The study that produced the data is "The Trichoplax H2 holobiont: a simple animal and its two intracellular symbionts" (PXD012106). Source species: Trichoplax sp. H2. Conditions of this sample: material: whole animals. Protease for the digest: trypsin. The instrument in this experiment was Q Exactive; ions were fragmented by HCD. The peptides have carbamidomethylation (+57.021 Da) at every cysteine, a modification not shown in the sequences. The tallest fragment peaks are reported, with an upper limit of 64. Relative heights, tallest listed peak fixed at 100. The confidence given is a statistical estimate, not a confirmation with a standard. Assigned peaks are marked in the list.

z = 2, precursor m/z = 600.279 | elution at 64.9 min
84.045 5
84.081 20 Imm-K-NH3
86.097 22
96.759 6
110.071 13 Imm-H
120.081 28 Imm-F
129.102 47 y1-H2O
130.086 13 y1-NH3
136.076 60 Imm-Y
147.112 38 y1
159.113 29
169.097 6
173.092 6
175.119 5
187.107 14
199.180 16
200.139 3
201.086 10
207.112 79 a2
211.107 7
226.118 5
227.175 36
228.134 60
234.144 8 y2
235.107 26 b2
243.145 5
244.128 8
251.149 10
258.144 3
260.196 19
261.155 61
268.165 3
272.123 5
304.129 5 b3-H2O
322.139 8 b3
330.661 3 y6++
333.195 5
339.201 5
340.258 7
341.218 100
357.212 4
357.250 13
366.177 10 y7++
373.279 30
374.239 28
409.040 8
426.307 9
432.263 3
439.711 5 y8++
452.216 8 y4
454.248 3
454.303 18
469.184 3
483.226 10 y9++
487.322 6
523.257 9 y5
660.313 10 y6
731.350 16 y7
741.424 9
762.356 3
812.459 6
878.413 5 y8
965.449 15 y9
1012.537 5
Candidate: AYSFAHASMSK (prob. 0.99)
Modifications: none | Matched intensity: 42% | Cleavages seen: 8 of 10 | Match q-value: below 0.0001 | Protein: Peptidase M14 domain-containing protein (TRIADDRAFT_35864, B3RVR7) | Protein positions: 199-209 | Order taken from the database: A1-Y2, S8-M9
Likely interfering peptide: SVAENGNAVPLK/2 at m/z 599.82, with b2 187.107, b3 258.144, y2 260.196, y3 357.250, y8 812.459, y10 1012.537